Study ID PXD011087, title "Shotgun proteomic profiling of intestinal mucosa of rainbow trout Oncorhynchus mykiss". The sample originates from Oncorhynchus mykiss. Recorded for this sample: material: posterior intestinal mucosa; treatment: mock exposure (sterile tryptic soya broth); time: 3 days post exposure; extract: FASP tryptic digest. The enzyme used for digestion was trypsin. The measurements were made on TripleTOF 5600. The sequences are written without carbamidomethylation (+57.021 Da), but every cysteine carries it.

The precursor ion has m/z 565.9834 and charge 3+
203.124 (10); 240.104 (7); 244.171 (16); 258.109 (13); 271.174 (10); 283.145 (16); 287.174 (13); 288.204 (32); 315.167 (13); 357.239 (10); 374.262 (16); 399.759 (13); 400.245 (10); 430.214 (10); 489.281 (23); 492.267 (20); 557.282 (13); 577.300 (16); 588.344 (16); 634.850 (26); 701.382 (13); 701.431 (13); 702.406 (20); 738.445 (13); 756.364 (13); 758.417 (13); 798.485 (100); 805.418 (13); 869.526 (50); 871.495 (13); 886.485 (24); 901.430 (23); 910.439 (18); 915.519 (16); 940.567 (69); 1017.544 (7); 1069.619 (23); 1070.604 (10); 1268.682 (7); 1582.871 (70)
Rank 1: IGSGLAQEAAPLVDKAR
Reliability: almost certain
Elemental formula: C73H126N22O24; Calculated monoisotopic mass: 1694.9315 Da; Precursor mass error: -1.9 ppm; Cleavages seen: 10 of 16; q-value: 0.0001; Precursor neutral mass: 1694.928 Da
Assigned peaks:
m/z 258.109: int. QE
m/z 287.174: a4
m/z 315.167: b4
m/z 489.281: y4
m/z 588.344: y5
m/z 634.850: y12 2+
m/z 701.431: y6
m/z 798.485: y7
m/z 869.526: y8
m/z 940.567: y9
m/z 1069.619: y10
m/z 1268.682: y12
m/z 1582.871: y16